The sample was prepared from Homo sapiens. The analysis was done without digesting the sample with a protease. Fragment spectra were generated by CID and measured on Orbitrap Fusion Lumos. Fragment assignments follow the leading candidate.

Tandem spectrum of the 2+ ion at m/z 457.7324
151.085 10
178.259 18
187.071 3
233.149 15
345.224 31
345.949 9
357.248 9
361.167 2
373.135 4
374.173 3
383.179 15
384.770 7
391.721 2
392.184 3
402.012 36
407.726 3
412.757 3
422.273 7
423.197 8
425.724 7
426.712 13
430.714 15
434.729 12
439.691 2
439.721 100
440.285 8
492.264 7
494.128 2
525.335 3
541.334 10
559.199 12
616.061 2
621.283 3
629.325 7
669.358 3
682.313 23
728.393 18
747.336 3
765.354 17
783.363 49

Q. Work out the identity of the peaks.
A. b2 = 187.071, y2 = 233.149, b8-H2O²⁺ = 383.179, b8²⁺ = 392.184, b4 = 423.197, y5 = 492.264, y6 = 629.325, b7 = 682.313, y7 = 728.393, b8-H2O = 765.354, b8 = 783.363

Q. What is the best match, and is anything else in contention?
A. GEVHTGTTI (almost certain, 99%)

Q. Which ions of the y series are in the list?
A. y2, y5, y6 and y7.

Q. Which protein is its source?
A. Proteasome subunit beta type-9 (PSMB9, P28065), residues 15 to 23.

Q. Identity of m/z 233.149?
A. You are looking at y2 at m/z 233.149, which corresponds to the last 2 residues (TI), charge 1+.